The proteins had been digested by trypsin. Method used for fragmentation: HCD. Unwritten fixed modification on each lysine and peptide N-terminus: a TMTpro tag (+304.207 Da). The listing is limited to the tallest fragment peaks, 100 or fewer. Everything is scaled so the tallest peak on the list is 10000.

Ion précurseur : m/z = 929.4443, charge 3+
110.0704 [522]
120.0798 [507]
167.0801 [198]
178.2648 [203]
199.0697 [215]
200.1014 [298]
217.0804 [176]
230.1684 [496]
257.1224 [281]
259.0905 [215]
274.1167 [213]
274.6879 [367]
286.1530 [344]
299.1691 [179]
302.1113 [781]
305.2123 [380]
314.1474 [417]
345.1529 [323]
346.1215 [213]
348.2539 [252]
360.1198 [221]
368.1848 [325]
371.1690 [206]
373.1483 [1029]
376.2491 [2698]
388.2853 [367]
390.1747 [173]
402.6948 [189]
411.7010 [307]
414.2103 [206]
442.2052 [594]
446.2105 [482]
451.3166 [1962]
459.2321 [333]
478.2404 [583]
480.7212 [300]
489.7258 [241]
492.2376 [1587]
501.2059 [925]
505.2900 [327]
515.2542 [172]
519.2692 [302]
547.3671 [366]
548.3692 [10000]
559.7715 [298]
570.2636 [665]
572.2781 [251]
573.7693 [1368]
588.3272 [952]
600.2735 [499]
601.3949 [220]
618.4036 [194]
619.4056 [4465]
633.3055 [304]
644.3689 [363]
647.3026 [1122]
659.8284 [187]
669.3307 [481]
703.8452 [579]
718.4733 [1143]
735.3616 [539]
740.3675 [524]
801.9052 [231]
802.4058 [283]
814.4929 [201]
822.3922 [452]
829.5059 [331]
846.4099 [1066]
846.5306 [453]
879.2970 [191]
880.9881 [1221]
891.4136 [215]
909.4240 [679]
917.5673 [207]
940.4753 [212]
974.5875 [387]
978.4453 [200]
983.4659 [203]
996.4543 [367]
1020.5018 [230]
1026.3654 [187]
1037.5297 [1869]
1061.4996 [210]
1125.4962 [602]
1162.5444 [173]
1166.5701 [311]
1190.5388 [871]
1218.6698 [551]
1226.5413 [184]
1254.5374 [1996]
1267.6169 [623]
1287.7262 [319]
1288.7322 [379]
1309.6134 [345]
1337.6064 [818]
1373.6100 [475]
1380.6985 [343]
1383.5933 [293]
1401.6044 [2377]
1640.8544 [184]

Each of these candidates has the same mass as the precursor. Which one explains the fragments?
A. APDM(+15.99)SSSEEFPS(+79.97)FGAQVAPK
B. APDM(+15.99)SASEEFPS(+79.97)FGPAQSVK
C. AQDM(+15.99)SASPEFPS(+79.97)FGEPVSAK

The answer is APDM(+15.99)SSSEEFPS(+79.97)FGAQVAPK, option A. Match counts for b and y ions: 17 for A, 5 for B and 2 for C.

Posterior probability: 99%
What each peak is:
y2	548.3692
y3	619.4056
b1	376.2491
b10	1401.6044
b9	1254.5374
y1	451.3166
y4	718.4733
b3	588.3272
b9-CH4SO	1190.5388
b10-CH4SO	1337.6064
b6	909.4240
b8	1125.4962
b4	735.3616
immonium F	120.0798
a10	1373.6100
y5	846.5306
b5	822.3922
y7	974.5875
cleaved tag	305.2123
y10-H3PO4 isotope	1288.7322
y2++	274.6879
b7	996.4543
y10-H3PO4++	644.3689
y5-NH3	829.5059
y10-H3PO4	1287.7262
AQ internal	200.1014
b10-H2O	1383.5933
GAQ internal	257.1224
a1	348.2539
PDM(+15.99) internal	360.1198
y3-H2O	601.3949
SE-H2O internal	199.0697
EE internal	259.0905
b6-H2O	891.4136
SEE internal	346.1215
b8-CH4SO	1061.4996
y6	917.5673
b7-H2O	978.4453
a9	1226.5413
AQV internal	299.1691
SE internal	217.0804